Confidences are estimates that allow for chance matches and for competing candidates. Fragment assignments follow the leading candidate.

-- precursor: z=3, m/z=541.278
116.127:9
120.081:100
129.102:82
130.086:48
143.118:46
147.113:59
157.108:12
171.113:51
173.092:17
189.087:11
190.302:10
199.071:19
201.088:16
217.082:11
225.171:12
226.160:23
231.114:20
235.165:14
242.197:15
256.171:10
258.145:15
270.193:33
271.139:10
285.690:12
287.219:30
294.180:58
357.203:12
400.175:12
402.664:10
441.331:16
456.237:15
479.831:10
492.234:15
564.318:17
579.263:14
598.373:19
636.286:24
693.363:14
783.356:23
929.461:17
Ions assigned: immonium F (120.081) | y1-H2O (129.102) | y1-NH3 (130.086) | y1 (147.113) | int. AE-CO (173.092) | int. SE-CO (189.087) | int. SE-H2O (199.071) | int. AE (201.088) | int. SE (217.082) | b4-H2O²⁺ (226.160) | b4²⁺ (235.165) | a2 (242.197) | b2 (270.193) | int. NGV (271.139) | y2 (294.180) | b6²⁺ (357.203) | b8-H2O²⁺ (456.237) | y5 (564.318) | b5 (598.373) | y6 (693.363) | b8 (929.461)
Interpretation: RIKAEDSEENGVFK - 99%
PTMs: none
Formula: C69H112N20O25
Theoretical neutral mass: 1620.8107 Da
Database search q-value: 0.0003
Precursor neutral mass: 1620.812 Da
Order not fixed by the main ion series: R1-I2, K3-A4, S7-E8, N10-V12
Likely co-fragmented peptide: VAEFGSSEEK, charge 2, m/z 541.75; its peaks: b2 (171.113) | y4 (492.234) | y5 (579.263) | y6 (636.286) | y7 (783.356)

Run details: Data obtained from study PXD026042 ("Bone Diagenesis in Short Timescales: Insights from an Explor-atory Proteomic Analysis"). The sample comes from Rattus rattus. The proteins underwent trypsin digestion. Instrument of acquisition: Q Exactive HF.